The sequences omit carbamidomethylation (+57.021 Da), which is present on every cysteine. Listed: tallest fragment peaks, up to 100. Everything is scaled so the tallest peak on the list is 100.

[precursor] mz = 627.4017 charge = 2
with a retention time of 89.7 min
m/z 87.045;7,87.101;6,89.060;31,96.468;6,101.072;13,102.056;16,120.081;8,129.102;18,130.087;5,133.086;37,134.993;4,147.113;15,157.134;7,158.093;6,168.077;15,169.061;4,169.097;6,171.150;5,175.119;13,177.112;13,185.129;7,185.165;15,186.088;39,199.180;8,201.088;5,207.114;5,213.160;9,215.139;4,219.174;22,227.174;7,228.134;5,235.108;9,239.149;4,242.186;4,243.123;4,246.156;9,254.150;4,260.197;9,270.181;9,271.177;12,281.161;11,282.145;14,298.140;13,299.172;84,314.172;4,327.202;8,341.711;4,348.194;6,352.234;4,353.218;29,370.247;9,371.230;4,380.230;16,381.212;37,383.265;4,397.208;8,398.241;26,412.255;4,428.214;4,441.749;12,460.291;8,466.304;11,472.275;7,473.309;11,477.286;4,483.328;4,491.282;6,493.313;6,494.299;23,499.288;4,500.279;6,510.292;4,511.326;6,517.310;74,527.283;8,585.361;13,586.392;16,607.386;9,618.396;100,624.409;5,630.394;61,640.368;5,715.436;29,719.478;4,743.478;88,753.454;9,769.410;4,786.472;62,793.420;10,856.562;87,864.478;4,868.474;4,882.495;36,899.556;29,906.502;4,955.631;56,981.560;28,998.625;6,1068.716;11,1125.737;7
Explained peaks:
175.119 y1
246.156 y2
460.291 y4
517.310 y5
630.394 y6
743.478 y7
856.562 y8
955.631 y9
1068.716 y10
1125.737 y11
186.088 b2
299.172 b3
398.241 b4
511.326 b5
624.409 b6
500.279 y5-NH3
168.077 b2-H2O
169.061 b2-NH3
281.161 b3-H2O
282.145 b3-NH3
380.230 b4-H2O
381.212 b4-NH3
493.313 b5-H2O
494.299 b5-NH3
607.386 b6-NH3
719.478 b7-H2O
101.072 a1
158.093 a2
271.177 a3
370.247 a4
483.328 a5
618.396 precursor-H2O²⁺
157.134 int LA-CO
185.129 int LA
185.165 int LV-CO
199.180 int IL-CO
213.160 int LV
215.139 int TL
227.174 int IL
270.181 int GLV
383.265 int GLVI
Top candidate: QGLVILLGTLAR
Assignment confidence: 99%
Elemental formula: C57H104N16O15; Theoretical neutral mass: 1252.7867 Da; Bond coverage: 10 of 11; Protein's organism: Pristionchus pacificus; Precursor neutral mass: 1252.789 Da
Probably co-isolated: IKETLPAEVLAEINVLK (3+, m/z 627.38): y1 147.113, b2 242.186, y2 260.197, b3 371.230, b4 472.275, y4 473.309, b5 585.361, y5 586.392, y6 715.436, b7 753.454, y7 786.472, b8 882.495, y8 899.556, b9 981.560, y9 998.625

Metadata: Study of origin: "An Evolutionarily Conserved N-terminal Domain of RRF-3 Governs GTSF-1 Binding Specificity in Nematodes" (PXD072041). Organisms in this study: Caenorhabditis briggsae and Pristionchus pacificus. Recorded for this sample: material: whole animals (gravid adults); genotype: wild type; treatment: IgG control (rabbit IgG); time: adult; extract: immunoprecipitation. The digesting enzyme was trypsin. Measured on Q Exactive Plus (HCD).